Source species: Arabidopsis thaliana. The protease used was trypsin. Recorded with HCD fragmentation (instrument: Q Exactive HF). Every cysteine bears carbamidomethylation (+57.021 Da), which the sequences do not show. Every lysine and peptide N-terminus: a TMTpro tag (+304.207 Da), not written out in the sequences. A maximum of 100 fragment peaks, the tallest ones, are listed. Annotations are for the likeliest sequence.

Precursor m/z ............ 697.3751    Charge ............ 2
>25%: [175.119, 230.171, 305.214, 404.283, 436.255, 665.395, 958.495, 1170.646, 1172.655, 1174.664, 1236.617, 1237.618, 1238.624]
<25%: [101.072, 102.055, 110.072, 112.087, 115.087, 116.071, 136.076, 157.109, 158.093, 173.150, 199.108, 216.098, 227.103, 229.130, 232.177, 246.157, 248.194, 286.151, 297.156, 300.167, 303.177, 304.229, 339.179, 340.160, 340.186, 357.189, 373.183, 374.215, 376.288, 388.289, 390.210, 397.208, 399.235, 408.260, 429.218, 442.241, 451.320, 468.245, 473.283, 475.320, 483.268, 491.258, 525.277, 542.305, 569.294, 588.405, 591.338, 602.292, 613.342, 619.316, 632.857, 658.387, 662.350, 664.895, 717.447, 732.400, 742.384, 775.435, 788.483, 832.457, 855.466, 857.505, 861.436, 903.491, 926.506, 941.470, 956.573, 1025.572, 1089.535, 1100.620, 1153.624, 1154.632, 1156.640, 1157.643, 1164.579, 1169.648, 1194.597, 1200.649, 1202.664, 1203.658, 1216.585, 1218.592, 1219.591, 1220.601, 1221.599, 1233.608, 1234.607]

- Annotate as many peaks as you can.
  175.119: y1 +R
303.177: y2 +Q
390.210: y3 +S
491.258: y4 +T
619.316: y6 +GA
732.400: y7 +I
861.436: y8 +E
958.495: y9 +P
436.255: b1 +M
662.350: b3 +PE
775.435: b4 +I
832.457: b5 +G
903.491: b6 +A
157.109: y1-H2O
158.093: y1-NH3
286.151: y2-NH3
373.183: y3-NH3
602.292: y6-NH3
941.470: y9-NH3
408.260: a1
340.186: int PEI
397.208: int PEIG
468.245: int PEIGA
569.294: int PEIGAT
101.072: imm. Q
102.055: imm. E
112.087: imm. R-NH3
305.214: whole tag

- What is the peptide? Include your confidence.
  MPEIGATSQR (confidence 0.99)

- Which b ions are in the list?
  b1, b3, b4, b5 and b6.

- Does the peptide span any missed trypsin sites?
  None were missed.

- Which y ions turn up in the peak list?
  y1, y2, y3, y4, y6, y7, y8 and y9.